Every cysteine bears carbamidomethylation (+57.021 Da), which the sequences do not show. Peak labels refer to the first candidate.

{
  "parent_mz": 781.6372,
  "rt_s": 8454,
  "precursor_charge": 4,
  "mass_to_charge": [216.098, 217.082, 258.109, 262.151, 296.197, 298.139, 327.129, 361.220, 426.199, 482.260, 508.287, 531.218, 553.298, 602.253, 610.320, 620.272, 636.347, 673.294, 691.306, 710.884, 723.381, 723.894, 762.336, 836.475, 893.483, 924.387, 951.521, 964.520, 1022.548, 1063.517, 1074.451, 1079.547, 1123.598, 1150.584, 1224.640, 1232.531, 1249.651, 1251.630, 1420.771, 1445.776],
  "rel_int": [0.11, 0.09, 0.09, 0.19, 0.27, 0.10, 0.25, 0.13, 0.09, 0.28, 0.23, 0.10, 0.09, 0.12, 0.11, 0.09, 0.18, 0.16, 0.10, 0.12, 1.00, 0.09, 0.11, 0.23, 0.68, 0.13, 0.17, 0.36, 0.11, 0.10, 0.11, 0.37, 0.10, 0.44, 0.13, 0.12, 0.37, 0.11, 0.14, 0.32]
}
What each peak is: [(262.15, "y(2)"), (361.22, "y(3)"), (508.29, "y(4)"), (636.35, "y(5)"), (723.38, "y(6)"), (893.48, "y(8)"), (964.52, "y(9)"), (1079.55, "y(10)"), (1150.58, "y(11)"), (1249.65, "y(12)"), (1445.78, "y(14)"), (216.10, "b(3)"), (620.27, "b(7)"), (691.31, "b(8)"), (762.34, "b(9)"), (531.22, "b(6)-H2O"), (602.25, "b(7)-H2O"), (673.29, "b(8)-H2O"), (1074.45, "b(13)-H2O"), (217.08, "int(DT)"), (258.11, "int(DAA)"), (296.20, "int(PVV)"), (482.26, "int(PVVAD)"), (553.30, "int(PVVADA)")]
Likeliest peptide: GTGFDAAAAEGGSASVDTIPVVADAGISQFVSR
Assignment confidence: firm, 99%
PTMs: none
Chemical formula: C134H211N37O49
Calculated mass: 3122.5156 Da
Mass error: +1.3 ppm
Explained intensity: 74%
Protein: Electron transfer flavoprotein subunit alpha (etfA, Q1LQF2)
Position in protein: 149-181

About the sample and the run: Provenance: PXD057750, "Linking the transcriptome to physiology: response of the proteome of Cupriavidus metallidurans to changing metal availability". The analysed material came from Cupriavidus metallidurans CH34. The sample: medium: Tris-buffered mineral salt medium with sodium gluconate. Digestion enzyme: trypsin. Instrument = Orbitrap Exploris 480; fragmentation = HCD.